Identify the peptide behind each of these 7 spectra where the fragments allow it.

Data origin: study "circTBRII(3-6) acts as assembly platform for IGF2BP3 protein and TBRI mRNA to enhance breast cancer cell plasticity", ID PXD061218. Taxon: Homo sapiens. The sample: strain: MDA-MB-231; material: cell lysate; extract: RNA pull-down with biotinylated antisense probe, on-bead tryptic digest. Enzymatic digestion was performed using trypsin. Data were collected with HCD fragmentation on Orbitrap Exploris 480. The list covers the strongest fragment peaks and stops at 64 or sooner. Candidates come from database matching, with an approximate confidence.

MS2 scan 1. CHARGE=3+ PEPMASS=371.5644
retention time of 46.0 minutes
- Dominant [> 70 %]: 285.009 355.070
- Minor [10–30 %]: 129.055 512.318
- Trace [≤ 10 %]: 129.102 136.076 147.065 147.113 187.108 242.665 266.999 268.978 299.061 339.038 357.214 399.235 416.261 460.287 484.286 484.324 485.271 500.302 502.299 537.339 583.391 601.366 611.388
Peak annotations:
m/z 129.102: y1-H2O
m/z 147.113: y1
m/z 357.214: y3-NH3
m/z 399.235: b3
m/z 484.286: y4-H2O
m/z 484.324: a4
m/z 485.271: y4-NH3
m/z 500.302: y8++
m/z 502.299: y4
m/z 512.318: b4
m/z 583.391: a5
m/z 601.366: y5
m/z 611.388: b5
Suggested sequence: IREIVQQVK
Match confidence: probable, 90%
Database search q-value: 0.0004

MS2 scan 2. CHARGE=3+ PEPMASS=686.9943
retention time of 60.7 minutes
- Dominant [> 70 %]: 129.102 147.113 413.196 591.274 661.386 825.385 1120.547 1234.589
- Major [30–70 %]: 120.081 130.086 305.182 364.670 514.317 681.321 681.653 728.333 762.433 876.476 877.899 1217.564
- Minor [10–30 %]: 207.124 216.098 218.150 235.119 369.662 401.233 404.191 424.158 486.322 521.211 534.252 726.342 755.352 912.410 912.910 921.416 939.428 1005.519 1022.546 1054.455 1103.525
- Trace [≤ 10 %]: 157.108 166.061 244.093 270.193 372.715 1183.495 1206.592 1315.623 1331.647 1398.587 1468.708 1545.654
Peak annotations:
m/z 120.081: F immonium
m/z 129.102: y1-H2O
m/z 130.086: y1-NH3
m/z 147.113: y1
m/z 207.124: internal PH-CO
m/z 216.098: internal TN
m/z 218.150: y2
m/z 235.119: internal PH
m/z 244.093: internal NE
m/z 270.193: b2
m/z 305.182: y3
m/z 364.670: y7++
m/z 372.715: b6-H2O++
m/z 401.233: b3
m/z 404.191: y8-H2O++
m/z 413.196: y8++
m/z 424.158: internal HGND
m/z 486.322: a4
m/z 514.317: b4
m/z 521.211: internal PHGND
m/z 534.252: y5
m/z 591.274: y6
m/z 661.386: b5
m/z 681.321: precursor-NH3+++
m/z 681.653: precursor-NH3+++ iso1
m/z 726.342: b12-NH3++
m/z 728.333: y7
m/z 762.433: b6
m/z 825.385: y8
m/z 876.476: b7
m/z 877.899: b15++
m/z 912.410: b16-H2O++
m/z 912.910: b16-NH3++
m/z 921.416: b16++
m/z 939.428: y9
m/z 1005.519: b8
m/z 1054.455: y10
m/z 1103.525: b9-NH3
m/z 1120.547: b9
m/z 1183.495: y11
m/z 1206.592: a10
m/z 1217.564: b10-NH3
m/z 1234.589: b10
m/z 1331.647: b11
m/z 1398.587: y13
m/z 1468.708: b12
m/z 1545.654: y14
Suggested sequence: RIMLFTNEDNPHGNDSAK
Match confidence: confident, 99%
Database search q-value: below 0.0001

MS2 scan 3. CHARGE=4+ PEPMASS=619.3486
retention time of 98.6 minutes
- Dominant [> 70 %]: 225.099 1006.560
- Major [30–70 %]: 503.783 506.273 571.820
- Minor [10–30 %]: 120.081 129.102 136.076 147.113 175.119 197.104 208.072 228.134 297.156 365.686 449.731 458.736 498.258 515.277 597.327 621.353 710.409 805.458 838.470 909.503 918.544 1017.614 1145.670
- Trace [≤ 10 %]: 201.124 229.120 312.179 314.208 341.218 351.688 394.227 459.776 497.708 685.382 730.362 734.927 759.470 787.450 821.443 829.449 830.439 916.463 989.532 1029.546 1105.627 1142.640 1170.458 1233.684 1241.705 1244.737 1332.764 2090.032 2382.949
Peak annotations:
m/z 175.119: y1
m/z 197.104: a2
m/z 201.124: internal VT
m/z 225.099: b2
m/z 228.134: internal VQ
m/z 297.156: b6++
m/z 312.179: y2
m/z 314.208: internal SII
m/z 341.218: internal IVQ
m/z 365.686: b7++
m/z 449.731: b9-H2O++
m/z 458.736: b9++
m/z 498.258: y3
m/z 503.783: y8++
m/z 506.273: b10-H2O++
m/z 515.277: b10++
m/z 571.820: b11++
m/z 597.327: y4
m/z 621.353: b12++
m/z 685.382: b13++
m/z 710.409: y5
m/z 730.362: b7
m/z 734.927: b14++
m/z 821.443: y6-NH3
m/z 838.470: y6
m/z 909.503: y7
m/z 916.463: b9
m/z 989.532: y8-NH3
m/z 1006.560: y8
m/z 1029.546: b10
m/z 1105.627: y9
m/z 1142.640: b11
m/z 1233.684: y10
m/z 1241.705: b12
m/z 1332.764: y11
Suggested sequence: SHPAVTHVSIIVQVPAQLVWHR
Match confidence: confident, 99%
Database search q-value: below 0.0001

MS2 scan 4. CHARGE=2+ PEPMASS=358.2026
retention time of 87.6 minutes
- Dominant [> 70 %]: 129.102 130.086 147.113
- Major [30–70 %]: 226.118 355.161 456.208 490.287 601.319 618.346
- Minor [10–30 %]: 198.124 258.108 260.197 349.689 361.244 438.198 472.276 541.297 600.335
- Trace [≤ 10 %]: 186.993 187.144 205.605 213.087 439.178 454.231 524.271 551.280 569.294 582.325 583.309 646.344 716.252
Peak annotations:
m/z 129.102: y1-H2O
m/z 130.086: y1-NH3
m/z 147.113: y1
m/z 213.087: b2
m/z 258.108: internal DAA
m/z 260.197: y2
m/z 349.689: precursor-NH3++
m/z 355.161: b4
m/z 361.244: y3
m/z 438.198: b5-H2O
m/z 456.208: b5
m/z 541.297: a6
m/z 551.280: b6-H2O
m/z 569.294: b6
m/z 600.335: y6-H2O
m/z 601.319: y6-NH3
m/z 618.346: y6
Suggested sequence: PDAATIK
Match confidence: likely, 80%
Alternative assignments: none of these - unlikely, 20%

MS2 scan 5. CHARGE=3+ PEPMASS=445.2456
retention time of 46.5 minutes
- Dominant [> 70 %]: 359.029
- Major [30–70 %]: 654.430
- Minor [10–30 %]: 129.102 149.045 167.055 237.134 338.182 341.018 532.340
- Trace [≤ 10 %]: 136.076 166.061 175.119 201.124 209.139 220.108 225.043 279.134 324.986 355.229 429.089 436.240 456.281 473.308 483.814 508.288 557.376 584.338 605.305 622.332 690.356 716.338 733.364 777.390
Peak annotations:
m/z 136.076: Y immonium
m/z 175.119: y1
m/z 338.182: y2
m/z 456.281: b4
m/z 508.288: y4
m/z 584.338: b5
m/z 605.305: y5-NH3
m/z 622.332: y5
m/z 733.364: y6-NH3
Suggested sequence: KVIDQQNGLYR
Match confidence: probable, 90%
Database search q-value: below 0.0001

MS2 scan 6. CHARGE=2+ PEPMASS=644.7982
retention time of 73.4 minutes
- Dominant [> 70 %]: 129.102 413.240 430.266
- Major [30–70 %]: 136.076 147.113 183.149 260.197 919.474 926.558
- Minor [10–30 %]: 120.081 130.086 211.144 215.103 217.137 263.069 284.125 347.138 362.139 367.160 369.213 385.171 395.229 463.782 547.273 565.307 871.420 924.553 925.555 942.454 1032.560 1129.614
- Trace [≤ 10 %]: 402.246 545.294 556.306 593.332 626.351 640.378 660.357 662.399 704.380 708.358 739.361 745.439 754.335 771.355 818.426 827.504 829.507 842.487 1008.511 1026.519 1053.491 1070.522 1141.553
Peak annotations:
m/z 120.081: F immonium
m/z 129.102: y1-H2O
m/z 130.086: y1-NH3
m/z 136.076: Y immonium
m/z 147.113: y1
m/z 347.138: b3
m/z 593.332: y5
m/z 708.358: y6
m/z 871.420: y7
m/z 942.454: y8
m/z 1053.491: y9-NH3
m/z 1070.522: y9
m/z 1141.553: y10
Suggested sequence: M[Oxidation]AQAYDFALDK
Match confidence: confident, 98%
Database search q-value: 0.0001

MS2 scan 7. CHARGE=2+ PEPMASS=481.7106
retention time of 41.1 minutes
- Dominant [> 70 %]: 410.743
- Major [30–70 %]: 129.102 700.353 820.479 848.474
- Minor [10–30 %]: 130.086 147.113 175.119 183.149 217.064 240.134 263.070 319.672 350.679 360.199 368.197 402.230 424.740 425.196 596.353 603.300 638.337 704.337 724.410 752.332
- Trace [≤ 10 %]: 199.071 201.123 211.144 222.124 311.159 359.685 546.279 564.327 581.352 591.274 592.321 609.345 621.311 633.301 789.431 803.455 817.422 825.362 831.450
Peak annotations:
m/z 175.119: y1
m/z 199.071: b2-CH4SO
m/z 263.070: b2
m/z 350.679: y6++
m/z 360.199: y3
m/z 546.279: y4
m/z 603.300: y5
m/z 700.353: y6
Suggested sequence: M[Oxidation]DPGWGQR
Match confidence: confident, 99%
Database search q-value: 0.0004